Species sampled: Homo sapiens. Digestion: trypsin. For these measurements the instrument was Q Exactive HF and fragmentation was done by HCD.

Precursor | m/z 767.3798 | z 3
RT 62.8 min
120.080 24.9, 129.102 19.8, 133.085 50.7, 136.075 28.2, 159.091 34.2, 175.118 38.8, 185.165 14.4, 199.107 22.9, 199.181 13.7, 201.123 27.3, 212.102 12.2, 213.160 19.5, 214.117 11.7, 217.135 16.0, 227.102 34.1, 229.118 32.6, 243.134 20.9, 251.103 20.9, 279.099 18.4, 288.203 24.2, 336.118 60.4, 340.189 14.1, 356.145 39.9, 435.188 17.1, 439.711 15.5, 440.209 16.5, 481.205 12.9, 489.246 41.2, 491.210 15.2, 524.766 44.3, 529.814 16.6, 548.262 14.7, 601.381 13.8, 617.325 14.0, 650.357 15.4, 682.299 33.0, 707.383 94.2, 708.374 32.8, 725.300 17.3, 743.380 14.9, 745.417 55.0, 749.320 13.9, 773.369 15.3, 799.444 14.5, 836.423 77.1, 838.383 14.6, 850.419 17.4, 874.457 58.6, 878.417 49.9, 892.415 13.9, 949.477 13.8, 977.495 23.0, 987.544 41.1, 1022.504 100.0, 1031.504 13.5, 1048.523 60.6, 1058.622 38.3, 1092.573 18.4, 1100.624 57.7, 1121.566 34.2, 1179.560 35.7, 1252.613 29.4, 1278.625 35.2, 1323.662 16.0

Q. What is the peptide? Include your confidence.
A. RYMSSGPVVAMVWEGYNVVR
Match confidence: 99%
Lower-ranked matches: none in contention

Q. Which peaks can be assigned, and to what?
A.
m/z 1022.50: y8
m/z 707.38: y6
m/z 836.42: y7
m/z 1048.52: b10
m/z 878.42: b8
m/z 524.77: b10(2+)
m/z 489.25: b9(2+)
m/z 175.12: y1
m/z 1179.56: b11
m/z 1278.63: b12
m/z 159.09: immonium W
m/z 1121.57: y9
m/z 682.30: b6
m/z 1252.61: y10
m/z 136.08: immonium Y
m/z 977.50: b9
m/z 850.42: a8
m/z 440.21: b8(2+)+i
m/z 1323.66: y11
m/z 439.71: b8(2+)
m/z 650.36: y5
m/z 1031.50: b10-17
m/z 214.12: internal-NV

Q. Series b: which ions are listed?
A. b6, b8, b9, b10, b11 and b12.